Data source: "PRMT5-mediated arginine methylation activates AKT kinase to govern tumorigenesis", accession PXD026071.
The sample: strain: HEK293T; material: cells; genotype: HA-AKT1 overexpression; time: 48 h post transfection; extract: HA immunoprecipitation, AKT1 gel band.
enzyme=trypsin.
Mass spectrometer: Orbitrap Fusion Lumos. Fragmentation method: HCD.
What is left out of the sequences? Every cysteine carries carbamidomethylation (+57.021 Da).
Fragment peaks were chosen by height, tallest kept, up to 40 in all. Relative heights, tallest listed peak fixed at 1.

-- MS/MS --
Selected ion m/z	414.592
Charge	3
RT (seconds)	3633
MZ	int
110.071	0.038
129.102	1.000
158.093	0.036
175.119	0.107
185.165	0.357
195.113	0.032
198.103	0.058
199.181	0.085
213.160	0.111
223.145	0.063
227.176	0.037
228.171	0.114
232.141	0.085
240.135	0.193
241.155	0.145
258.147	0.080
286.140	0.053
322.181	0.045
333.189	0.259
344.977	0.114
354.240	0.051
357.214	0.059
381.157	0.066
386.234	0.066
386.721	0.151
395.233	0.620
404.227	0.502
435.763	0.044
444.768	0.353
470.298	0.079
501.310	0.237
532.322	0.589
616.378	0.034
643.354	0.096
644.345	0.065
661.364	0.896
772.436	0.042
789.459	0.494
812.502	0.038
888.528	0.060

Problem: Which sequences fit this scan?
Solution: VILVREKATGR 90%

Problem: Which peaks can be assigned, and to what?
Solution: {"y6": 661.364, "y5": 532.322, "y4": 404.227, "a2": 185.165, "y3": 333.189, "EK-18 internal": 240.135, "b2": 213.160, "y1": 175.119, "y6-18": 643.354, "IL-28 internal": 199.181, "y2": 232.141, "EK internal": 258.147, "y6-18^2": 322.181, "IL internal": 227.176, "y1-17": 158.093}

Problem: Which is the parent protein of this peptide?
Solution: RAC-beta serine/threonine-protein kinase (AKT2, P31751), residues 166 to 176.

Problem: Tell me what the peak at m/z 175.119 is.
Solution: The ion at m/z 175.119 is y1, corresponding to the last residue (R), charge 1+.